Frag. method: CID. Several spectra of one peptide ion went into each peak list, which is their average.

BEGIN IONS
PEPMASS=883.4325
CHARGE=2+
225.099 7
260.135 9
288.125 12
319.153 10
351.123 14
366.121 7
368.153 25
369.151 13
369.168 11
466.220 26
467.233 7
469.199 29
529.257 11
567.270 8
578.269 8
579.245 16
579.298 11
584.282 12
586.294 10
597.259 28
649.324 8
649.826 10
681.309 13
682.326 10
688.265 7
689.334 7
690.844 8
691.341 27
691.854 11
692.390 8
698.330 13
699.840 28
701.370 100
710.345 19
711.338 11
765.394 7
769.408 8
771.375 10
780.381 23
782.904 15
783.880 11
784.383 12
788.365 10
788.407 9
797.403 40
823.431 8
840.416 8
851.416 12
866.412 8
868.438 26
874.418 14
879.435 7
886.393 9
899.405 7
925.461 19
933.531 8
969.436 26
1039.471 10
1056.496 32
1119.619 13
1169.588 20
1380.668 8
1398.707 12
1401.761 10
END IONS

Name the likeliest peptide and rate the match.
IAVENGNVAGMIQTWY (99%)

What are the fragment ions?
y2 = 368.15; y3 = 469.20; y4 = 597.26; y5 = 710.35; y8 = 969.44; b7 = 698.33; b8 = 797.40; b9 = 868.44; b10 = 925.46; b11 = 1056.50; b12 = 1169.59; b14 = 1398.71; y4-H2O = 579.25; b6-NH3 = 567.27; b7-NH3 = 681.31; b8-NH3 = 780.38; b9-NH3 = 851.42; b11-NH3 = 1039.47; b14-H2O = 1380.67; a8 = 769.41; parent-H2O++ = 874.42; int TW-CO = 260.14; int TW = 288.13; y2 iso1 = 369.15; y5 iso1 = 711.34

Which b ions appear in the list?
b7, b8, b9, b10, b11, b12 and b14.

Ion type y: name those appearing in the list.
y2, y3, y4, y5 and y8.